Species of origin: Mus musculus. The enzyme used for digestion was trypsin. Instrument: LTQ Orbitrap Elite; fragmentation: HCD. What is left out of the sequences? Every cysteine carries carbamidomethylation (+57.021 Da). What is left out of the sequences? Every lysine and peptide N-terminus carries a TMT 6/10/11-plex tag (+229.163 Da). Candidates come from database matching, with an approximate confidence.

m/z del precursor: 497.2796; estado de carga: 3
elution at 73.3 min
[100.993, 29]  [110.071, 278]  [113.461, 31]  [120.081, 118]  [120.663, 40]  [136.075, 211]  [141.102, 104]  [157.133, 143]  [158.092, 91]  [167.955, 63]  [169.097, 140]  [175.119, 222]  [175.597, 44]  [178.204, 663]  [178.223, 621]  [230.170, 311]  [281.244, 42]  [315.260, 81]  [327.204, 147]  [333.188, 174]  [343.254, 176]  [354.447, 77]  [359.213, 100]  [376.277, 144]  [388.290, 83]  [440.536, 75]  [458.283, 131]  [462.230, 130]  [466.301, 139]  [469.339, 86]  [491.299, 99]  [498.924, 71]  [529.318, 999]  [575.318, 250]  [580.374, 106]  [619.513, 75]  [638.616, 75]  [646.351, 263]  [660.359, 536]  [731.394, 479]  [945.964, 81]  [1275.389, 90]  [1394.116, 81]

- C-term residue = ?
  Arginine, written R.

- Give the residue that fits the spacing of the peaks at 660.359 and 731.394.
  The residue mass of alanine (A) is 71.037, which matches the gap of 71.035.

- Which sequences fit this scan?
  {"LADMALALESAR": 0.99}

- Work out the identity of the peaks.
    175.119 y1
  333.188 y3
  462.230 y4
  575.318 y5
  646.351 y6
  343.254 b1
  529.318 b3
  660.359 b4
  731.394 b5
  158.092 y1-NH3
  315.260 a1
  230.170 whole tag

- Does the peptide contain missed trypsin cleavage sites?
  The peptide contains none.

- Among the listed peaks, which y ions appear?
  y1, y3, y4, y5 and y6.

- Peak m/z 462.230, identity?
  The ion y4 accounts for m/z 462.230: the last 4 residues (ESAR), charge 1+.